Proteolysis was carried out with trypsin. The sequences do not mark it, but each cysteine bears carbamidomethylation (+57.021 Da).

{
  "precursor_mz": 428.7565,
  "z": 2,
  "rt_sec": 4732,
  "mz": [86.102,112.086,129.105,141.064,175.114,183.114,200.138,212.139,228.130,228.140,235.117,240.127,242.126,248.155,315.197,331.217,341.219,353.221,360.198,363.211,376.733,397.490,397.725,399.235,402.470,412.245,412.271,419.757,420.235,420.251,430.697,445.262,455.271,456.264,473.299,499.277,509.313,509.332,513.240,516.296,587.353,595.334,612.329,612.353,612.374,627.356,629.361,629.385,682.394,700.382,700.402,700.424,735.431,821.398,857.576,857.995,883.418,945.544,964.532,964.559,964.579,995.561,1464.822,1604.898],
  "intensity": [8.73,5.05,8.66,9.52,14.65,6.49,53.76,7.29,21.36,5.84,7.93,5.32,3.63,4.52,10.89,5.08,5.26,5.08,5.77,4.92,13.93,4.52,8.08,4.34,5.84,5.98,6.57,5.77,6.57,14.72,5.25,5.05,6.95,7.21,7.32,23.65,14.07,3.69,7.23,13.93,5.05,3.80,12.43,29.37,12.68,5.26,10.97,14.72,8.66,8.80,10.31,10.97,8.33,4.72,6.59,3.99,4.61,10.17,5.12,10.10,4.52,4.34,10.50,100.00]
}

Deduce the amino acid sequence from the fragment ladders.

The precursor sits at m/z 428.7565 with charge 2+, so the neutral mass is 855.498 Da.

From the C-terminus, the y series, with water plus one proton (19.018) as its origin:
y2 331.217: +312.199 = perhaps R + R
y3 445.262: +114.045 = N
y4 516.296: +71.034 = A
y5 629.385: +113.089 = L/I
Spacing between the final y ion and MH+: 227.12 = possibly A + R, or L/I + N, or Q + V (order not shown)

b ions in order from the N-terminus, measured from a proton (1.007):
b? 341.219: +340.212 = an unresolved gap
b? 682.394: +341.175 = an unresolved gap
Gap from the last b ion to MH+ - H2O: 156.10 = R

Joining the ladders at b 682.394 and y 331.217: 156.10 = R

Together the steps give [gap 227.12]LANRR, with each open stretch written as its mass. L stands for leucine or isoleucine, which have the same mass.

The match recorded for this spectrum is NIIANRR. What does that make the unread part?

227.12 = NI (calculated 227.127)
Peptide mass: 855.504 Da (calculated).

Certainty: 95%
Ions assigned:
200.138	a2
612.353	y5-17
499.277	y4-17
420.251	p-17^2
629.385	y5
516.296	y4
315.197	y5^2
682.394	b6
455.271	internal IANR
419.757	p-18^2
341.219	b3
331.217	y2
112.086	immonium R-17
445.262	y3